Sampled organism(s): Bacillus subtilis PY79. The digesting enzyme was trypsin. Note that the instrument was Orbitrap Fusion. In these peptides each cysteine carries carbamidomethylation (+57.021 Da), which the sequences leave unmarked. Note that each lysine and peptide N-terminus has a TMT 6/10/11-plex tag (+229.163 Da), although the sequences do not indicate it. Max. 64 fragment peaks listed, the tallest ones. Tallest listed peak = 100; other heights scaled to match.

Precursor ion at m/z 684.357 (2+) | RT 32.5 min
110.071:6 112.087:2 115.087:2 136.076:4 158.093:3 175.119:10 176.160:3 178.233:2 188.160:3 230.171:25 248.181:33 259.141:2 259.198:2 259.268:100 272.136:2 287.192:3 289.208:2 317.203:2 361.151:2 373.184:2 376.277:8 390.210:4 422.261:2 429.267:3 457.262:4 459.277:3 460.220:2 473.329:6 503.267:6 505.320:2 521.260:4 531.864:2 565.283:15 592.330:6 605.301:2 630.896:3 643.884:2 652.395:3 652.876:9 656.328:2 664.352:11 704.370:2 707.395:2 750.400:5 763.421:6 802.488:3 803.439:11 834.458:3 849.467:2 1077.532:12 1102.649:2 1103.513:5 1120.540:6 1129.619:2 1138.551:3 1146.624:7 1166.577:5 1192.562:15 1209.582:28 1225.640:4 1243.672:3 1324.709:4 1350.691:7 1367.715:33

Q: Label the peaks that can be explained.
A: 1367.715 parent, 230.171 intact tag, 565.283 b_3, 664.352 b_4, 803.439 y_8, 175.119 y_1, 763.421 b_5, 136.076 immonium Y, 834.458 b_6, 158.093 y_1-NH3, 287.192 b_1, 704.370 y_7, 422.261 a_2, 259.198 a_1, 605.301 y_6, 272.136 y_2-NH3, 112.087 immonium R-NH3

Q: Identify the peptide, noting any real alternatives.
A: GYDVVASTGNR
Estimated probability: 0.95

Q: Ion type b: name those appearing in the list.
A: b1, b3, b4, b5 and b6.

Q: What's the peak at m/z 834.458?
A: Peak at m/z 834.458, assigned b_6: the first 6 residues (GYDVVA), charge 1+.

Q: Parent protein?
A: Putative quinone oxidoreductase YhfP (yhfP, O07615), residues 175 to 185.